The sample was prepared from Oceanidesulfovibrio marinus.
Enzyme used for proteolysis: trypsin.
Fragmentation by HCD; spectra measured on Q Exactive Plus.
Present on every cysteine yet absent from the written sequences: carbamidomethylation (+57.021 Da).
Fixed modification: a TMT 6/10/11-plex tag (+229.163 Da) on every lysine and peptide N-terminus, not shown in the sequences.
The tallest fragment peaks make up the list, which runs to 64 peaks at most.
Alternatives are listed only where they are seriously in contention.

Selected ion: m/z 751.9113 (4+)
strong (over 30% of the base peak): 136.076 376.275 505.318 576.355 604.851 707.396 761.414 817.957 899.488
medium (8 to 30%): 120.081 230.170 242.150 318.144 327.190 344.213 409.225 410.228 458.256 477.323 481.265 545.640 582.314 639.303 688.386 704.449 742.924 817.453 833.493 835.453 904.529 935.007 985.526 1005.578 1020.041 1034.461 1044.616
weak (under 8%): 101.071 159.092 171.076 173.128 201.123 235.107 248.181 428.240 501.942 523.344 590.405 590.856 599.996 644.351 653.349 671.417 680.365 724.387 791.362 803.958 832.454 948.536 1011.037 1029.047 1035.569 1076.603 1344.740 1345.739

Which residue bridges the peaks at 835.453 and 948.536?
gap=113.083; residue=leucine or isoleucine (L/I); residue mass=113.084

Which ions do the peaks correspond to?
376.28 (y1+) | 505.32 (y2+) | 576.36 (y3+) | 707.40 (y4+) | 835.45 (y5+) | 948.54 (y6+) | 1035.57 (y7+) | 604.85 (b10++) | 761.41 (b13++) | 817.96 (b14++) | 899.49 (b15++) | 935.01 (b16++) | 985.53 (b17++) | 1029.05 (b18++) | 409.23 (y5-H2O++) | 688.39 (b12-NH3++) | 1020.04 (b18-H2O++) | 173.13 (internal SL-CO) | 201.12 (internal SL) | 235.11 (internal YA) | 242.15 (internal LQ) | 101.07 (immonium Q) | 136.08 (immonium Y) | 230.17 (cleaved tag)

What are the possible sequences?
AAENLRPGGIPSEIYATSLQMAEK
Estimated confidence: 0.99

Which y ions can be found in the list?
y1, y2, y3, y4, y5, y6 and y7.

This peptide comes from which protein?
Aminopeptidase P family protein (E8L03_02305, A0ABX6NB64), residues 296 to 319 (other genes whose proteins hold it: 1).

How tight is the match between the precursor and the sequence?
The theoretical m/z is 751.9099, which gives an error of +1.9 ppm.

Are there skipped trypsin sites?
Missed sites: 0.